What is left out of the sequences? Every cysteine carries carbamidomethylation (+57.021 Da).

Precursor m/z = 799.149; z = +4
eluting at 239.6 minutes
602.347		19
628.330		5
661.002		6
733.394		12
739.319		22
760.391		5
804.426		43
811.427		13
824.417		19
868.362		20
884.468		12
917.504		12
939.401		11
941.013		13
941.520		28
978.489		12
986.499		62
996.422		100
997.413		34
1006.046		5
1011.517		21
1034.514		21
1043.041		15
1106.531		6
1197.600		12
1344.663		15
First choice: RVEQQGIEAWFKLDAAELLGAEADQYDK
Assignment confidence: 90%
Explained intensity: 60%
Cleavages seen: 10 of 27
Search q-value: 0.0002
Residues the ladder does not order: R1-I7, E8-A9, K12-E17, A23-K28
Annotated peaks: 996.422 -> y9; 986.499 -> b17²⁺; 739.319 -> y6; 1034.514 -> b18-NH3²⁺; 1011.517 -> b9; 868.362 -> y7; 1043.041 -> b18²⁺; 1344.663 -> b11; 811.427 -> b7; 733.394 -> b19³⁺; 1197.600 -> b10; 939.401 -> y8

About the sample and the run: Sampled organism(s): Pseudomonas putida KT2440. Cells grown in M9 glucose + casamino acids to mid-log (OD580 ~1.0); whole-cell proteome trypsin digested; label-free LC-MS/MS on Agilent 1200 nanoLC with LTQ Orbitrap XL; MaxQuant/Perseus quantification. Experimental condition: strain: PaW85 (KT2440 isogenic); material: whole cells; genotype: wild type; medium: M9 glucose + casamino acids; time: mid-log phase. Digestion: trypsin. Spectrometer: LTQ Orbitrap XL.